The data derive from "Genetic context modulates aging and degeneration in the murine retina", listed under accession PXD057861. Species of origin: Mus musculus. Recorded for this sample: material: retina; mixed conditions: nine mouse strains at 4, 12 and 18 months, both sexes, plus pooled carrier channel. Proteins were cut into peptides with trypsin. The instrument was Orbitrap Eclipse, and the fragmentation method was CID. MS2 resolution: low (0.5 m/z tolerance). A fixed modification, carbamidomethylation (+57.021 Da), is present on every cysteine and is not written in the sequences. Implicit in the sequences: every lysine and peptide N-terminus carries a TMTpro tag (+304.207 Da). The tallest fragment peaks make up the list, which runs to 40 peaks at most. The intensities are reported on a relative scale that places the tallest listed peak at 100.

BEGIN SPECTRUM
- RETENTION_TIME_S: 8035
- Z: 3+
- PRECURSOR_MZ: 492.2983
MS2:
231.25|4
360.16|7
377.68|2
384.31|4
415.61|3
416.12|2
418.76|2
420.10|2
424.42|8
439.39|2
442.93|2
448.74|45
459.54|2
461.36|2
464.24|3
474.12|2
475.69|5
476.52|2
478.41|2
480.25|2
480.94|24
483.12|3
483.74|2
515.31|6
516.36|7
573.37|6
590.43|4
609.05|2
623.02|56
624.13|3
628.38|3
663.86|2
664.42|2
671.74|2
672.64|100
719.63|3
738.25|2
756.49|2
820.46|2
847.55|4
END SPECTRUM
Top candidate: VSVEQIANVVL
Estimated confidence: 0.90
Lower-ranked matches: none found
Mods: only the fixed ones
Precursor mass error: +0.2 ppm
Share of listed intensity explained: 64%
Backbone bonds with an ion: 7 of 10
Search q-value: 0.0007
Protein: S-arrestin (Sag, P20443)
Organism: Mus musculus
Order taken from the database: V1-V3, N8-V9
Fragment annotation:
231.25: y2
515.31: y5
628.38: y6
756.49: y7
590.43: b3
847.55: b5
424.42: b5²⁺
480.94: b6²⁺
516.36: b7²⁺
623.02: b9²⁺
672.64: b10²⁺